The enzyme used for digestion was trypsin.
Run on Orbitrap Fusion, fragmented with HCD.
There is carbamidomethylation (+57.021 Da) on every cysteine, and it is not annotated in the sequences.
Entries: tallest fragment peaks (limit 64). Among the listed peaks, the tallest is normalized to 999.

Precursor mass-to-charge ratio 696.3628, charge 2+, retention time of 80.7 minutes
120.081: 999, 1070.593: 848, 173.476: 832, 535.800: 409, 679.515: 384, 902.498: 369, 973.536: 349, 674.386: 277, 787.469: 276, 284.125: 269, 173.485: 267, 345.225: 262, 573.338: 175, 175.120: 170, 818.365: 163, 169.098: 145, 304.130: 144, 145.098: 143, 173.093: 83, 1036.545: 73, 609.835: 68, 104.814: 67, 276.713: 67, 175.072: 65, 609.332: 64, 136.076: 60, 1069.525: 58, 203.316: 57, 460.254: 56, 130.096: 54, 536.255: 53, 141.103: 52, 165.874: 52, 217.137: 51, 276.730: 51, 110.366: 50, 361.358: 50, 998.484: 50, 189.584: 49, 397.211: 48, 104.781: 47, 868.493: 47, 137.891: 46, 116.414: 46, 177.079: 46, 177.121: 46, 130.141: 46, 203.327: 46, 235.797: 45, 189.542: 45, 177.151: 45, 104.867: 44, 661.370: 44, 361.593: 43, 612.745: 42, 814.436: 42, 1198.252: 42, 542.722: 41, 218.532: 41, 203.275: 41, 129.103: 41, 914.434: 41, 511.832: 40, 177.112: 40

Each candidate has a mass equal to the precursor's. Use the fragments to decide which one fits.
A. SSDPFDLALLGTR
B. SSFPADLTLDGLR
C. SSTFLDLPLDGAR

It is B, SSFPADLTLDGLR. A count of matched b and y ions gives 3 for A, 12 for B and 3 for C.

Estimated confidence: firm
Peak assignments: 120.081 immonium F; 141.103 internal PA-28; 169.098 internal PA; 175.072 b2; 175.120 y1; 284.125 internal PAD; 304.130 b3-18; 345.225 y3; 397.211 internal PADL; 460.254 y4; 535.800 y10^2+; 573.338 y5; 609.332 y11^2+; 609.835 y11^2+ iso1; 674.386 y6; 787.469 y7; 902.498 y8; 973.536 y9; 1070.593 y10